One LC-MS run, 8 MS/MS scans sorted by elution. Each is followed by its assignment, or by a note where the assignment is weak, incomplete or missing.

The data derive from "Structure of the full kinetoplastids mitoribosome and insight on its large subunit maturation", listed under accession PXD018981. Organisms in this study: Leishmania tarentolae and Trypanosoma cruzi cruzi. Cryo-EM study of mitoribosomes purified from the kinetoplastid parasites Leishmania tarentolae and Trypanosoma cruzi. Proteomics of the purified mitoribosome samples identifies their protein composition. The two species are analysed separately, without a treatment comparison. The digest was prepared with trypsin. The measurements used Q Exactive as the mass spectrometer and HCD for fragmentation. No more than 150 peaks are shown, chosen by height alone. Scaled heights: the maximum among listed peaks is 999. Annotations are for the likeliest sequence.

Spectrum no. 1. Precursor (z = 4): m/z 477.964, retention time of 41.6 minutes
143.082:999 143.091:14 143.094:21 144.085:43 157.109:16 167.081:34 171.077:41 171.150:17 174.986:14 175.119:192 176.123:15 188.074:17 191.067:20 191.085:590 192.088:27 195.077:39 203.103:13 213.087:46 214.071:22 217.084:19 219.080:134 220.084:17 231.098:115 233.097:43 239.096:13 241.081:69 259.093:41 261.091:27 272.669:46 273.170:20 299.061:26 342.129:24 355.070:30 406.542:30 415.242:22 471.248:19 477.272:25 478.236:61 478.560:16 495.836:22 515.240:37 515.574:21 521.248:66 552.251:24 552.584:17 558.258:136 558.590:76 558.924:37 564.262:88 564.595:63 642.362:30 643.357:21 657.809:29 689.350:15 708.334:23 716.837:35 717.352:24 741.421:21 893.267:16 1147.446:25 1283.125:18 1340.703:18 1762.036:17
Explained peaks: none
Sequence: no peptide assigned
Observed mass: 1907.827 Da

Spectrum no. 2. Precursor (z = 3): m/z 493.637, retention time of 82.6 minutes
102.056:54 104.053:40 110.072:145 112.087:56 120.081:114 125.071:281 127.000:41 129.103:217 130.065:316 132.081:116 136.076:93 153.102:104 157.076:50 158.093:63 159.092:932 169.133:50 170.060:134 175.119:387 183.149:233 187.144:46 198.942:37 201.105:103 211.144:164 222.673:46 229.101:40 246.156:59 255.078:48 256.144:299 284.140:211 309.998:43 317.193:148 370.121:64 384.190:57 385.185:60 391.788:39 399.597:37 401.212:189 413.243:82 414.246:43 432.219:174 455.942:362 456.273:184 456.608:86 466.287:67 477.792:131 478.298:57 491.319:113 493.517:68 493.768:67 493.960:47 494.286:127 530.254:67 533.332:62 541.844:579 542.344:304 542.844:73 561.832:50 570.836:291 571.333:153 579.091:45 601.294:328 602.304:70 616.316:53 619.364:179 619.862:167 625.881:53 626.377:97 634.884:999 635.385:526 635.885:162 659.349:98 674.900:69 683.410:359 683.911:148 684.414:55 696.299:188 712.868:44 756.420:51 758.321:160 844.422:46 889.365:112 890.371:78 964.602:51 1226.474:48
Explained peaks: 112.087 is imm R-17, 129.103 is y1-18, 159.092 is imm W, 183.149 is a2, 211.144 is b2, 385.185 is PWT internal, 455.942 is y11^3, 456.273 is y11^3 isotope, 456.608 is y11^3 2nd isotope, 491.319 is y8^2, 533.332 is y9-17^2, 541.844 is y9^2, 542.344 is y9^2 isotope, 542.844 is y9^2 2nd isotope, 625.881 is y10-18^2, 634.884 is y10^2, 635.385 is y10^2 isotope, 635.885 is y10^2 2nd isotope, 674.900 is y11-17^2, 683.410 is y11^2, 683.911 is y11^2 isotope, 684.414 is y11^2 2nd isotope, 964.602 is y8-17
Sequence: LPWTLQARPLRK
Confidence: high, 90%
Other contenders: n/a
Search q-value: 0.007 | Observed mass: 1477.889 Da

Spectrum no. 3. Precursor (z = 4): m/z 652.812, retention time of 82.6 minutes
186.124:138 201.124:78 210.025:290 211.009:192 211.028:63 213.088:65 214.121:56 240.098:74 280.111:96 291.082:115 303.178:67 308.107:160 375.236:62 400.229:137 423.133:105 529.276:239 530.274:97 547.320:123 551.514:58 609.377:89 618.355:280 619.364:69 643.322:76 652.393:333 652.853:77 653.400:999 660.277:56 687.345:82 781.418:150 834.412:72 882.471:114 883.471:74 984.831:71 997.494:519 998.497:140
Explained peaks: 201.124 is b2, 303.178 is y2, 529.276 is y4, 643.322 is y5
Sequence: LSEQEQTSASVDRFASQTNPEQR
Confidence: low, 60%
Other contenders: n/a
Observed mass: 2607.219 Da

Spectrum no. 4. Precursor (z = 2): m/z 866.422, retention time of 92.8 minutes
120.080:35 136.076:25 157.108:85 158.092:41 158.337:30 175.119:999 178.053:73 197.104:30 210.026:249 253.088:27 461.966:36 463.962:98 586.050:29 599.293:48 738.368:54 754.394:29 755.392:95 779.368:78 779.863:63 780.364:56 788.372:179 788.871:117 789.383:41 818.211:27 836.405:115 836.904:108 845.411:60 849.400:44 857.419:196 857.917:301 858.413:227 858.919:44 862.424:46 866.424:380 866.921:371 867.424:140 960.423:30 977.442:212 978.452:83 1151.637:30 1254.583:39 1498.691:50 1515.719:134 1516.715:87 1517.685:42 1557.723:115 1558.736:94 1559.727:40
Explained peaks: 120.080 is imm F, 136.076 is imm Y, 157.108 is y1-18, 158.092 is y1-17, 175.119 is y1, 197.104 is b2-17, 738.368 is y5-17, 755.392 is y5, 779.368 is b12^2, 788.372 is y12^2, 788.871 is y12^2 isotope, 857.419 is precursor-18^2, 857.917 is precursor-17^2, 858.413 is precursor-17^2 isotope, 858.919 is precursor-17^2 2nd isotope, 862.424 is b7, 866.424 is precursor^2, 866.921 is precursor^2 isotope, 867.424 is precursor^2 2nd isotope, 960.423 is b8-17, 977.442 is b8, 978.452 is b8 isotope, 1557.723 is b12, 1558.736 is b12 isotope, 1559.727 is b12 2nd isotope
Sequence: RGPFFQEDNYFRR
Confidence: high, 90%
Other contenders: n/a
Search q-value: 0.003 | Observed mass: 1730.829 Da

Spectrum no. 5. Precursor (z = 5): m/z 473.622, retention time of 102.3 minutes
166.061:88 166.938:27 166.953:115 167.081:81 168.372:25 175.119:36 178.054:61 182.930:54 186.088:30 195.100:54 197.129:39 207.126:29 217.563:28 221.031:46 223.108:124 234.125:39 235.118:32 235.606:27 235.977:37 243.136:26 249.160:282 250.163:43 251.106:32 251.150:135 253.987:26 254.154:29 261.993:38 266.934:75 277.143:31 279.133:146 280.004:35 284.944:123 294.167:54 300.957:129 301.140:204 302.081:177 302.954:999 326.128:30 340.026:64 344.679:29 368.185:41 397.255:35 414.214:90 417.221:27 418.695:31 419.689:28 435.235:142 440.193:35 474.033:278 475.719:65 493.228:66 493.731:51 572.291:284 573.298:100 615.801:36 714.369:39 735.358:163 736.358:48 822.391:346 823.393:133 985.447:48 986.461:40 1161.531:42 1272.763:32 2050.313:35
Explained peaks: 249.160 is a2, 250.163 is a2 isotope, 279.133 is y2, 326.128 is HGM internal, 368.185 is y5^2, 414.214 is b3, 417.221 is y3-18, 418.695 is b7^2, 435.235 is y3, 475.719 is b8^2, 493.228 is y7^2, 493.731 is y7^2 isotope, 572.291 is y4, 573.298 is y4 isotope, 735.358 is y5, 736.358 is y5 isotope, 822.391 is y6, 823.393 is y6 isotope, 985.447 is y7
Sequence: YIHGMPHNMGQLYSYHRPY
Confidence: very high, 99%
Other contenders: n/a
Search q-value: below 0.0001 | Observed mass: 2363.074 Da

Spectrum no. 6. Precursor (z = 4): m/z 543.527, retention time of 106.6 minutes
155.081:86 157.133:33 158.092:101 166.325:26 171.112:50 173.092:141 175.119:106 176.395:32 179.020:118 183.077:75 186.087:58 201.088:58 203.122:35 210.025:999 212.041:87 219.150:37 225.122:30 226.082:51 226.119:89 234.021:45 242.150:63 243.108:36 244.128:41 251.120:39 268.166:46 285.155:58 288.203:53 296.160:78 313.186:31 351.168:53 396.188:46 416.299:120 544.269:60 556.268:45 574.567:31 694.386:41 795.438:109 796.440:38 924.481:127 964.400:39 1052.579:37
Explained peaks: 158.092 is y1-17, 173.092 is a2, 175.119 is y1, 183.077 is b2-18, 201.088 is b2, 285.155 is NAV internal, 288.203 is y2, 296.160 is b3-18, 313.186 is ALQ internal, 416.299 is y3, 556.268 is b5, 694.386 is y5, 795.438 is y6, 796.440 is y6 isotope, 924.481 is y7, 1052.579 is y8
Sequence: EALQNAVMFDKETYDKLR
Confidence: very high, 99%
Other contenders: n/a
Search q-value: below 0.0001 | Observed mass: 2170.079 Da

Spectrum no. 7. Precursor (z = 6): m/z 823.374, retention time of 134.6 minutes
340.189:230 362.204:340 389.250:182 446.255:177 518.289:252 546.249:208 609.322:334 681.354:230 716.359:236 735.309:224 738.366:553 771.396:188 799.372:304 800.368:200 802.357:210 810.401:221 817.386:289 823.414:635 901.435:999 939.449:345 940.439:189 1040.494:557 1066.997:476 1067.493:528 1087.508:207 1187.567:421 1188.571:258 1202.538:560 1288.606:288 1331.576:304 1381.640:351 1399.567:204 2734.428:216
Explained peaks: none
Sequence: no reliable match
Observed mass: 4934.200 Da
Part of the spectrum fits: STFPFRWNTEDWYEYEVAK, charge 3, m/z 823.38; its peaks: 609.322 is y5, 738.366 is y6, 901.435 is y7, 1087.508 is y8, 1202.538 is y9, 1331.576 is y10

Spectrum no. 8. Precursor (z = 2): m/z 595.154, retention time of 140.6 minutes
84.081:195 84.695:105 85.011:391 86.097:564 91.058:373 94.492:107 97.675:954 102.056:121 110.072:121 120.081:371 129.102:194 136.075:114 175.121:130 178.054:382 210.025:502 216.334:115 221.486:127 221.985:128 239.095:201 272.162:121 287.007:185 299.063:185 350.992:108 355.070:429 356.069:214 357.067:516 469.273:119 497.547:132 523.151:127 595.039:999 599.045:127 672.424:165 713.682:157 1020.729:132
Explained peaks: none
Sequence: none found
Observed mass: 1188.293 Da